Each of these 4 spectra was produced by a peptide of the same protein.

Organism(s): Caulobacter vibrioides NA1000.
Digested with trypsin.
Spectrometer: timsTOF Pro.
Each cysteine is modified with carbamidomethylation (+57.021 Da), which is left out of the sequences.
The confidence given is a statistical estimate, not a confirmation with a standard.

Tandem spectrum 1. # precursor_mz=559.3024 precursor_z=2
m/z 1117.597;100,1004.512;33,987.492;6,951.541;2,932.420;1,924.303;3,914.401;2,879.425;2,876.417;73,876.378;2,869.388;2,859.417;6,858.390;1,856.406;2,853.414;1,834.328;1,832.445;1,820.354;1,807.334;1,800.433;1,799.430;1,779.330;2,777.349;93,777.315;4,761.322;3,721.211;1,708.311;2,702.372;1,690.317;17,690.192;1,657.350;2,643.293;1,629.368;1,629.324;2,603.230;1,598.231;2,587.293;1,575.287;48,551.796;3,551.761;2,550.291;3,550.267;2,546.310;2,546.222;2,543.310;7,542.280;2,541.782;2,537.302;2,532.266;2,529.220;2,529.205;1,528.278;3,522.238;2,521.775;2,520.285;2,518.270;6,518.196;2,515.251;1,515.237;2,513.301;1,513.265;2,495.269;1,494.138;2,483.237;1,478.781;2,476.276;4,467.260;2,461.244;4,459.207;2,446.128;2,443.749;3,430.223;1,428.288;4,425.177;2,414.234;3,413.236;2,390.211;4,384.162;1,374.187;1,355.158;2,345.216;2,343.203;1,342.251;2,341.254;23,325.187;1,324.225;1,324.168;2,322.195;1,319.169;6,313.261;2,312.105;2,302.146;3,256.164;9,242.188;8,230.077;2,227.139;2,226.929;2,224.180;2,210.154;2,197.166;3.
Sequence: LKVSDGGAASGR
Assignment confidence: almost certain
Labelled peaks: b2-H2O = 224.180, internal DGG = 230.077, b2 = 242.188, y3-NH3 = 302.146, a3 = 313.261, y3 = 319.169, b3-NH3 = 324.225, b3 = 341.254, y4 = 390.211, b4 = 428.288, y5 = 461.244, y6 = 518.270, b5 = 543.310, precursor-H2O²⁺ = 550.291, y7 = 575.287, b7 = 657.350, y8 = 690.317, y9 = 777.349, b9 = 799.430, b9 M+1 = 800.433, y10-H2O = 858.390, y10 = 876.417, y11-NH3 = 987.492, y11 = 1004.512, precursor = 1117.597

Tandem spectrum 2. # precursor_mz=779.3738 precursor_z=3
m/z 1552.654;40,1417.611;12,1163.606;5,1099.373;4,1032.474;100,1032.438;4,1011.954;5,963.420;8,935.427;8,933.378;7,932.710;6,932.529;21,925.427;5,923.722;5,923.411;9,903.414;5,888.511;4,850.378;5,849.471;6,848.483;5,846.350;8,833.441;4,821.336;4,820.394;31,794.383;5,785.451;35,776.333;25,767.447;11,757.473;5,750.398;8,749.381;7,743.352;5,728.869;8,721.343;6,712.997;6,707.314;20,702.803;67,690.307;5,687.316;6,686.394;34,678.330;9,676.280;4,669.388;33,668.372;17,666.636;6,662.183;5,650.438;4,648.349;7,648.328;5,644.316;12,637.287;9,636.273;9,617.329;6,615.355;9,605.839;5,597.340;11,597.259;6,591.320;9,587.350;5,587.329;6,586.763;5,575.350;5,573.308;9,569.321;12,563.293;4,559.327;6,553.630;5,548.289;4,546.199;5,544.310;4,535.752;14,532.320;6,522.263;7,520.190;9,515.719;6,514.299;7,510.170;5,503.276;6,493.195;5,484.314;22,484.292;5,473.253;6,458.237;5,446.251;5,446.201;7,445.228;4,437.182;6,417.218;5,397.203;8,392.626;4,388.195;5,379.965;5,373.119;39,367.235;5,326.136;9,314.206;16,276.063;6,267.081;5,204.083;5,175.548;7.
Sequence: TIVVAMAVFPDCPDLACTEAR
Assignment confidence: almost certain
Labelled peaks: internal DC = 276.063, b3 = 314.206, internal PDC = 373.119, y4-H2O = 458.237, b5 = 484.314, internal FPDC = 520.190, b6-H2O = 597.340, b6 = 615.355, y5 = 636.273, b7-H2O = 668.372, b7 = 686.394, y12²⁺ = 702.803, y6 = 707.314, b8-H2O = 767.447, y13²⁺ = 776.333, b8 = 785.451, y7 = 820.394, b9 = 932.529, y8 = 935.427, y18²⁺ = 1011.954, y9 = 1032.474

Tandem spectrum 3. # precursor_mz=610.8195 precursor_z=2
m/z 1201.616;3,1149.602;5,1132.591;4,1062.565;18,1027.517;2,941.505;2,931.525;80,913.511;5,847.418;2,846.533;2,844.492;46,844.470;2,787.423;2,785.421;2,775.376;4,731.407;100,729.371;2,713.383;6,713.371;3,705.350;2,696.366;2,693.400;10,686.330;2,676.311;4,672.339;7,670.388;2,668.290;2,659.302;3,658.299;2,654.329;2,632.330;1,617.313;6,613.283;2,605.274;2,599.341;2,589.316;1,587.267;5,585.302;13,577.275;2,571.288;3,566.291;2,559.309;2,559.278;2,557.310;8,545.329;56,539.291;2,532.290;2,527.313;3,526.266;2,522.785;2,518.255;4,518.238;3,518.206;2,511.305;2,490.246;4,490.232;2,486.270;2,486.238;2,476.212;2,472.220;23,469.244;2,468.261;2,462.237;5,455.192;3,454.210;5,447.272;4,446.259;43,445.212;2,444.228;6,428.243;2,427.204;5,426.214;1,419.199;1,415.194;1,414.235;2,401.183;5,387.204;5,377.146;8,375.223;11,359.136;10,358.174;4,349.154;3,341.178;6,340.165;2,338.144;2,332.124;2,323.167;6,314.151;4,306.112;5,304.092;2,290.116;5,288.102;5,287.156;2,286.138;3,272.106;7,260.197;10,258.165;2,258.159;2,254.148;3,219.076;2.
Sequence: ASMSLWVADLK
Assignment confidence: almost certain
Labelled peaks: y2 = 260.197, b3-H2O = 272.106, internal VAD = 286.138, internal SMS-H2O = 288.102, b3 = 290.116, internal SMS = 306.112, a4 = 349.154, b4-H2O = 359.136, y3 = 375.223, b4 = 377.146, internal SLW = 387.204, y7-NH3²⁺ = 414.235, y4 = 446.259, a5 = 462.237, b5-H2O = 472.220, internal SLWV = 486.270, b5 = 490.232, internal MSLW = 518.238, y9-H2O²⁺ = 522.785, y5-H2O = 527.313, y5 = 545.329, y10-H2O²⁺ = 566.291, b6-H2O = 658.299, b6 = 676.311, y6 = 731.407, b7 = 775.376, y7 = 844.492, y8-H2O = 913.511, y8 = 931.525, y9 = 1062.565, y10 = 1149.602

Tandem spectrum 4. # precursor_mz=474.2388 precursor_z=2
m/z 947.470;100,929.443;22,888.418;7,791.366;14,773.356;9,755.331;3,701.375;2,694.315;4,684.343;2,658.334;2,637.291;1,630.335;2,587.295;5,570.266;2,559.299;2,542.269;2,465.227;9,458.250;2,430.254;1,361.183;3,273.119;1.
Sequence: RPGFEADR
Assignment confidence: almost certain
Labelled peaks: y2-NH3 = 273.119, y3 = 361.183, a4 = 430.254, b4 = 458.250, a5 = 559.299, b5-NH3 = 570.266, b5 = 587.295, a6 = 630.335, y5 = 637.291, b6 = 658.334, y6 = 694.315, b7 = 773.356, y7 = 791.366, precursor = 947.470

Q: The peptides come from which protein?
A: Acylamino-acid-releasing enzyme (CCNA_02065, A0A0H3C9P9).

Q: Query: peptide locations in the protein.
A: ASMSLWVADLK (74-84), LKVSDGGAASGR (92-103), TIVVAMAVFPDCPDLACTEAR (155-175), RPGFEADR (313-320).

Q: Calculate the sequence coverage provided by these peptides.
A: A total of 52 of 700 residues (7%).